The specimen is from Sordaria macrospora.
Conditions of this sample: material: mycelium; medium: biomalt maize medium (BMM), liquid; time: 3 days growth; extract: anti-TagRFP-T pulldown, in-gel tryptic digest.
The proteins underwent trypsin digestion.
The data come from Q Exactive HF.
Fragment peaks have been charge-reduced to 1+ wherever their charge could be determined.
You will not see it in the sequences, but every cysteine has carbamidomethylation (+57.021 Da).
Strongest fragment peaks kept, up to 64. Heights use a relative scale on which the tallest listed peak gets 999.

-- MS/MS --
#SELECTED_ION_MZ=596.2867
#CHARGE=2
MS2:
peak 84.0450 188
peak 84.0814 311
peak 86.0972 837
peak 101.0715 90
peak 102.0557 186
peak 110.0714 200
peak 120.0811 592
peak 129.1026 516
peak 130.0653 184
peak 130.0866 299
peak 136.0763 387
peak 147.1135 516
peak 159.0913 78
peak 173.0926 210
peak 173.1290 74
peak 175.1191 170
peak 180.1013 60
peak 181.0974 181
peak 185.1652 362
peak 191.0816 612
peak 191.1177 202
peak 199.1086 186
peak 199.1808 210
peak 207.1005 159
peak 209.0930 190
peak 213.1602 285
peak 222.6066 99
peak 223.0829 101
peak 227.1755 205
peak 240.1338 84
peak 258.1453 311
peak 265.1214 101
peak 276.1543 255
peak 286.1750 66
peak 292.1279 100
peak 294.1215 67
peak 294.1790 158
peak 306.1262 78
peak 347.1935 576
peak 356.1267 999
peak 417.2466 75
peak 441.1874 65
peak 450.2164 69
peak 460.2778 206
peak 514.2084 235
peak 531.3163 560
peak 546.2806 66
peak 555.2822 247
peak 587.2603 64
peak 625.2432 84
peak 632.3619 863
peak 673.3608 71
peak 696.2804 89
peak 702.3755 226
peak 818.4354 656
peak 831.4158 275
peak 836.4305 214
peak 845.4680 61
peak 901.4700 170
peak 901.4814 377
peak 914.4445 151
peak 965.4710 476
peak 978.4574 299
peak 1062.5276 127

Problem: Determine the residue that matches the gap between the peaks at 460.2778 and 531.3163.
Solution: The gap comes to 71.0385. The residue that fits is alanine (A), residue mass 71.0371.

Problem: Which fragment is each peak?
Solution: immonium E-H2O 84.0450, immonium K-NH3 84.0814, immonium L/I 86.0972, a1+ 102.0557, y1-H2O+ 129.1026, y1-NH3+ 130.0866, y1+ 147.1135, immonium W 159.0913, internal TA 173.0926, a2+ 199.1086, b2-H2O+ 209.0930, y2-H2O+ 258.1453, y2+ 276.1543, internal TAL 286.1750, y3+ 347.1935, b3-H2O+ 356.1267, y4+ 460.2778, y5+ 531.3163, y6+ 632.3619, y7+ 818.4354, y8-CH4SO+ 901.4814, y8+ 965.4710, y9+ 1062.5276

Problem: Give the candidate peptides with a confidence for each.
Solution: EPM[+15.9949]WTALAEK
Confidence in the match: near certain, 99%

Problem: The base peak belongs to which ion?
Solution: The signal at m/z 356.1267 corresponds to b3-H2O+, namely the first 3 residues (EPM), charge 1+ after loss of water.

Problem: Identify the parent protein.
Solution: NADPH--cytochrome P450 reductase (cprA, A0A8S9A135), residues 214 to 223.

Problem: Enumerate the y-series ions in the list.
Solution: y1, y2, y3, y4, y5, y6, y7, y8 and y9.